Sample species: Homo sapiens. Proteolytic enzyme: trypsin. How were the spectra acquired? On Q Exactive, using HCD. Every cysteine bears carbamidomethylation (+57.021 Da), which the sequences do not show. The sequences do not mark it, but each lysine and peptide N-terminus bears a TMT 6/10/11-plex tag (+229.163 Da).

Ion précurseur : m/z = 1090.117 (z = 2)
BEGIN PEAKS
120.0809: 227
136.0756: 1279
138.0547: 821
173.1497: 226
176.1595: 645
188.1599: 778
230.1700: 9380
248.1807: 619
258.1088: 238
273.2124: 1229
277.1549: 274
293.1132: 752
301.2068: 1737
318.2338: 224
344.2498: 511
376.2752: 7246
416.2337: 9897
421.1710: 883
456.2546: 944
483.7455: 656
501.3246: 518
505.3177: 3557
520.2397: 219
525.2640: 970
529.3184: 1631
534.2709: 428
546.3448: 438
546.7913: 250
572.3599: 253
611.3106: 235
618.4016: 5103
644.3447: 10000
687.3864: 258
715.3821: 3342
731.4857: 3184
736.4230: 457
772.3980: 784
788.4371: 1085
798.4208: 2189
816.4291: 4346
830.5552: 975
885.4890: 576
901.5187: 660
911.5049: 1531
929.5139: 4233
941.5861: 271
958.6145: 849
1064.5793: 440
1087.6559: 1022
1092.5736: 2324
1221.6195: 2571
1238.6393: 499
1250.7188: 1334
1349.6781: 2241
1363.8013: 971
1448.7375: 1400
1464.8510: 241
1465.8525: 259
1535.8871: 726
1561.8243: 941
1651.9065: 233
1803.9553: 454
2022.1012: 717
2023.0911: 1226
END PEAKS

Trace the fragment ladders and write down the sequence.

The precursor at m/z 1090.117 with charge 2+ has a neutral mass of 2178.219 Da.

y ladder from the C-terminus, baseline water + proton = 19.018:
y1 376.2752: +357.2574 = K(+229.16)
y2 505.3177: +129.0425 = E
y3 618.4016: +113.0839 = L/I
y4 731.4857: +113.0841 = L/I
y5 830.5552: +99.0695 = V
y6 958.6145: +128.0593 = Q
y7 1087.6559: +129.0414 = E
y8 1250.7188: +163.0629 = Y
y9 1363.8013: +113.0825 = L/I
y10 1464.8510: +101.0497 = T
y11 1535.8871: +71.0361 = A
The whole peptide (MH+) lies 643.34 above the last y ion, matching an unread stretch

Stepping through the b ions from the N-terminus, beginning from a proton (1.007):
b1 301.2068: +300.1995 = A with the terminal +229.16
b2 416.2337: +115.0269 = D
b3 529.3184: +113.0847 = L/I
b4 644.3447: +115.0263 = D
b5 715.3821: +71.0374 = A
b6 816.4291: +101.0470 = T
b7 929.5139: +113.0848 = L/I
b8 1092.5736: +163.0597 = Y
b9 1221.6195: +129.0459 = E
b10 1349.6781: +128.0586 = Q
b11 1448.7375: +99.0594 = V
b12 1561.8243: +113.0868 = L/I
b14 1803.9553: +242.1310 = a gap (could be E + L/I, in either order)
Final b -> MH+ less water: 357.26 = K(+229.16)

Peptide: ADIDATLYEQVILEK | calculated mass: 2178.219 Da. The ladders do not distinguish L from I.

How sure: 99%
Fragment assignments: 644.34 is b4 | 416.23 is b2 | 230.17 is whole tag | 376.28 is y1 | 618.40 is y3 | 816.43 is b6 | 929.51 is b7 | 505.32 is y2 | 715.38 is b5 | 731.49 is y4 | 1221.62 is b9 | 1092.57 is b8 | 1349.68 is b10 | 798.42 is b6-H2O | 301.21 is b1 | 529.32 is b3 | 911.50 is b7-H2O | 1448.74 is b11 | 1250.72 is y8 | 136.08 is immonium Y | 273.21 is a1 | 788.44 is a6 | 1087.66 is y7 | 830.56 is y5 | 1363.80 is y9 | 1561.82 is b12 | 421.17 is YEQ internal | 958.61 is y6 | 293.11 is YE internal | 1535.89 is y11 | 901.52 is a7 | 501.32 is a3 | 1803.96 is b14 | 1064.58 is a8 | 277.15 is LY internal | 941.59 is y6-NH3 | 1465.85 is y10 isotope | 687.39 is a5 | 1464.85 is y10 | 258.11 is EQ internal | 520.24 is YEQV internal